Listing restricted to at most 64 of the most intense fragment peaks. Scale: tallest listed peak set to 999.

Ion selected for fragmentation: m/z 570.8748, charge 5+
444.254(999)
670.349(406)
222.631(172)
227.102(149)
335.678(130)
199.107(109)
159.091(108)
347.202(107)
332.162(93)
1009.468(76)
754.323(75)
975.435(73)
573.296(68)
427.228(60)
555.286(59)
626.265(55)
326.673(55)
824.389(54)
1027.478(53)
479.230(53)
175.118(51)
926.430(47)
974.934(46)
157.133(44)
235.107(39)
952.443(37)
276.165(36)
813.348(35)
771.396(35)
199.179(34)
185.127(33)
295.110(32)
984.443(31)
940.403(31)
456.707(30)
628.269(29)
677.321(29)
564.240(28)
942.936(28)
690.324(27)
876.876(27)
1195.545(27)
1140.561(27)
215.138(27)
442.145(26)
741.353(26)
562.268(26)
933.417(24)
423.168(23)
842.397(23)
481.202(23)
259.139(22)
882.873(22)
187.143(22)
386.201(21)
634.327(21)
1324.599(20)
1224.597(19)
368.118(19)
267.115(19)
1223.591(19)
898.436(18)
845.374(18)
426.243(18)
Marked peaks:
y1: 175.12
y2: 276.17
y3: 347.20
y4: 444.25
y4++: 222.63
y5: 573.30
y6: 670.35
y6++: 335.68
y7: 771.40
y7++: 386.20
b2: 185.13
b3: 332.16
b4: 479.23
b5: 626.27
b6: 754.32
b7: 940.40
b14++: 876.88
b15++: 933.42
y2-NH3: 259.14
y4-H2O: 426.24
y4-NH3: 427.23
y5-H2O: 555.29
y6-H2O++: 326.67
y22-H2O++: 1324.60
b5-CH4SO: 562.27
b6-CH4SO: 690.32
b16-H2O++: 974.93
b16-NH3++: 975.44
b20-NH3++: 1195.55
a2: 157.13
int IT-CO: 187.14
int TP: 199.11
int IT: 215.14
int PE: 227.10
int M[Oxidation]F-CO: 267.12
int M[Oxidation]F: 295.11
int DHD: 368.12
int FM[Oxidation]Q: 423.17
int M[Oxidation]FM[Oxidation]: 442.15
int LDHD: 481.20
immonium W: 159.09
Proposed peptide: ALM[Oxidation]FM[Oxidation]QWGQFLDHDITLTPEPATR, 0.99
Mods: oxidation on M3 and oxidation on M5
Molecular formula: C128H192N32O38S2
Calculated monoisotopic mass: 2849.3517 Da
Explained intensity: 82%
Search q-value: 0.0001
Observed mass: 2849.338 Da
Order taken from the database: A1-L2, G8-D14, T16-L17

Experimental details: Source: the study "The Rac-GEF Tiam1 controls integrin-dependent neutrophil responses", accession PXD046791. The sample is from Mus musculus. Recorded for this sample: material: neutrophils; treatment: fMLP; bait GST-Rac1-G15A; extract: GST-Rac1-G15A pull-down, high-pH reversed-phase fractions. Cleaved with trypsin. Which instrument and fragmentation? Orbitrap Fusion Lumos and HCD.